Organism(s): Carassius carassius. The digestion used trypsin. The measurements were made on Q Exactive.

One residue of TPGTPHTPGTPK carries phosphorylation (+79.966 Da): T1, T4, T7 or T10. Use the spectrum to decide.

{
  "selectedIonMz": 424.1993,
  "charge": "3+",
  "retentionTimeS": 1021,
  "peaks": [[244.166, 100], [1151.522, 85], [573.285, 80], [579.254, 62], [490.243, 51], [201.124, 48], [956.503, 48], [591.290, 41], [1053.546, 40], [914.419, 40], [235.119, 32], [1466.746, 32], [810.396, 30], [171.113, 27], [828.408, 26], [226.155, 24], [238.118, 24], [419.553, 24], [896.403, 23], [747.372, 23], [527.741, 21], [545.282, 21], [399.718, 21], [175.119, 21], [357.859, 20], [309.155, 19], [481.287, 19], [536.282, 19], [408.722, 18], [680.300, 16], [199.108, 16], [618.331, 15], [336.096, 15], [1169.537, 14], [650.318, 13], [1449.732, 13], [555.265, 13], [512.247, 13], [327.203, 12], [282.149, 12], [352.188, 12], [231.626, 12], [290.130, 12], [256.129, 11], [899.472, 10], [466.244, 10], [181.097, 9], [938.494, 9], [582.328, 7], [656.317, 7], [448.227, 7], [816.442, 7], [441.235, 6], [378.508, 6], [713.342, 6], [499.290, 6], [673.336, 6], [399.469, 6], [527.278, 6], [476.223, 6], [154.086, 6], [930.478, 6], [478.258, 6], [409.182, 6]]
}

Assigned site T10: TPGTPHTPGT(ph)PK. Evidence: y5^2 at 290.130 and y5 at 579.254. Fits T10. Does not fit T7. Checked against y5 at 579.254, b6 at 591.290 and y8 at 914.419: T10 fits, no fit for T4. Placement on T10 fits y5 at 579.254, b6 at 591.290 and y8 at 914.419; placement on T1 does not.

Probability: 0.99
Peak labels: 171.113 -> a2 | 181.097 -> b2-H2O | 199.108 -> b2 | 226.155 -> y2-H2O | 235.119 -> int. PH | 238.118 -> b3-H2O | 244.166 -> y2 | 256.129 -> b3 | 290.130 -> y5^2 | 327.203 -> y3-H3PO4 | 336.096 -> int. PGT(ph) | 408.722 -> y8-H3PO4^2 | 409.182 -> y7^2 | 490.243 -> int. PGTPH | 527.741 -> y10-H2O^2 | 536.282 -> y11-H3PO4^2 | 573.285 -> b6-H2O | 579.254 -> y5 | 582.328 -> y6-H3PO4 | 591.290 -> b6 | 680.300 -> y6 | 816.442 -> y8-H3PO4 | 828.408 -> b9-H2O | 896.403 -> y8-H2O | 914.419 -> y8 | 1151.522 -> y11-H2O | 1169.537 -> y11